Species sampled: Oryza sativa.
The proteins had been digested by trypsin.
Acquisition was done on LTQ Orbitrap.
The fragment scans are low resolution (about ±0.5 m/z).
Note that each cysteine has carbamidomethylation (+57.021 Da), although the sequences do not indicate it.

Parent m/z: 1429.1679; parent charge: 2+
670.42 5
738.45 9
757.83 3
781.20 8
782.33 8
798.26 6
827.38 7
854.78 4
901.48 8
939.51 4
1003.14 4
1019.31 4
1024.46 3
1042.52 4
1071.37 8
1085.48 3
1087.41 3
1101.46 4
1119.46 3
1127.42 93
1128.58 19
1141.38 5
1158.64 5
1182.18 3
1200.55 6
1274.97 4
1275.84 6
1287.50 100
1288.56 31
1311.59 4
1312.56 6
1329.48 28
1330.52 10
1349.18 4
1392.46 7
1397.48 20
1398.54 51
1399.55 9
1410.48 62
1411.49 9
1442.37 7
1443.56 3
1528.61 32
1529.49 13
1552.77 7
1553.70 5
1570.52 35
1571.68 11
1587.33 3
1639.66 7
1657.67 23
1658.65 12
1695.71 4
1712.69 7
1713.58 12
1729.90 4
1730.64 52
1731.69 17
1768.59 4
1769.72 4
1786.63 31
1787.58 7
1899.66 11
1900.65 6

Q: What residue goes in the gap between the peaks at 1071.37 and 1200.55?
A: The gap amounts to 129.18; the matching residue is glutamate (E) at residue mass 129.04.

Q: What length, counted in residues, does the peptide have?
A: A total of 23 residues.

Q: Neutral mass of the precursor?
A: M = (m/z − 1.00728) × 2 = 2856.321 Da.

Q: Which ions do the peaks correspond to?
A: 738.45 (y6); 901.48 (y7 +Y); 1127.42 (y9 +PE); 1287.50 (y10 +C); 1528.61 (y12 +LQ); 1657.67 (y13 +E); 1786.63 (y14 +E); 1899.66 (y15 +I); 1158.64 (y18++ +QQC); 798.26 (b7); 1071.37 (b9 +CI); 1200.55 (b10 +E); 1329.48 (b11 +E); 1570.52 (b13 +LQ); 1730.64 (b14 +C); 1397.48 (y11-H2O); 1398.54 (y11-NH3); 1639.66 (y13-H2O); 781.20 (b7-NH3); 1311.59 (b11-H2O); 1312.56 (b11-NH3); 1712.69 (b14-H2O); 1713.58 (b14-NH3); 1128.58 (y9 13C); 1288.56 (y10 13C); 1330.52 (b11 13C); 1399.55 (y11-NH3 13C); 1529.49 (y12 13C); 1571.68 (b13 13C); 1658.65 (y13 13C); 1731.69 (b14 13C); 1787.58 (y14 13C); 1900.65 (y15 13C)

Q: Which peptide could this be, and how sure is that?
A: ILDEAQQCIEELQCPEYYSEIVK (secure)

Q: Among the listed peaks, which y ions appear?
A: y6, y7, y9, y10, y12, y13, y14, y15 and y18.